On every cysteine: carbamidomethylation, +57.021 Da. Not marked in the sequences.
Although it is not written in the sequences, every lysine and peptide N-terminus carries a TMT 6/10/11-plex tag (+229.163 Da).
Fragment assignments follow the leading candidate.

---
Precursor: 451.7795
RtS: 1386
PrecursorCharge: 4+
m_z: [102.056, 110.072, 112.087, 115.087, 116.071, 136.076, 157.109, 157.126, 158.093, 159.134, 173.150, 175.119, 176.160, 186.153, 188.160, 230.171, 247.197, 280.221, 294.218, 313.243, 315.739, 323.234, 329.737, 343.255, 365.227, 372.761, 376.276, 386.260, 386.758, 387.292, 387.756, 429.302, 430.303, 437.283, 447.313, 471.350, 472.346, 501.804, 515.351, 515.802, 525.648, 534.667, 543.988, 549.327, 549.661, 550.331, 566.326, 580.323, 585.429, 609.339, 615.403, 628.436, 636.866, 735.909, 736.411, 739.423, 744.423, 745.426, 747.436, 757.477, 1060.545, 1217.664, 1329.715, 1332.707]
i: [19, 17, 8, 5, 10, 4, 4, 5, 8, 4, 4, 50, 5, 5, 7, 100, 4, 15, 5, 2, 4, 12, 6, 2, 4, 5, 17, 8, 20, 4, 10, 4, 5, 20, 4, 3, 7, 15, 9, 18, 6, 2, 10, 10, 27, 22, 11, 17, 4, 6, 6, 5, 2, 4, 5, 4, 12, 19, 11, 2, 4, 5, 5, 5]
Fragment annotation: 175.119 = y(1), 323.234 = y(3)++, 387.756 = y(4)++, 1217.664 = y(8), 609.339 = y(8)++, 294.218 = b(1)++, 329.737 = b(2)++, 386.758 = b(3)++, 515.802 = b(5)++, 580.323 = b(6)++, 636.866 = b(7)++, 157.109 = y(1)-H2O, 158.093 = y(1)-NH3, 515.351 = y(2)-NH3, 628.436 = y(3)-NH3, 757.477 = y(4)-NH3, 102.056 = imm E, 112.087 = imm R-NH3, 230.171 = whole tag
Putative IDs:
* KANEEELKR: very high
Modified residues: only the fixed ones
Elemental formula: C70[13C]12H141N18[15N]3O23
Calculated monoisotopic mass: 1803.0823 Da
Share of listed intensity explained: 46%
Bond coverage: 7 of 8
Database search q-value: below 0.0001
From protein: 26S proteasome non-ATPase regulatory subunit 6 (Psmd6, Q99JI4)
Residues the ladder does not order: none

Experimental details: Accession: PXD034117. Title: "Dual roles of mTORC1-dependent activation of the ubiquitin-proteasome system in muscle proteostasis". Sample species: Mus musculus. The sample: material: skeletal muscle. Cleavage enzyme: trypsin. Data acquired on Q Exactive HF.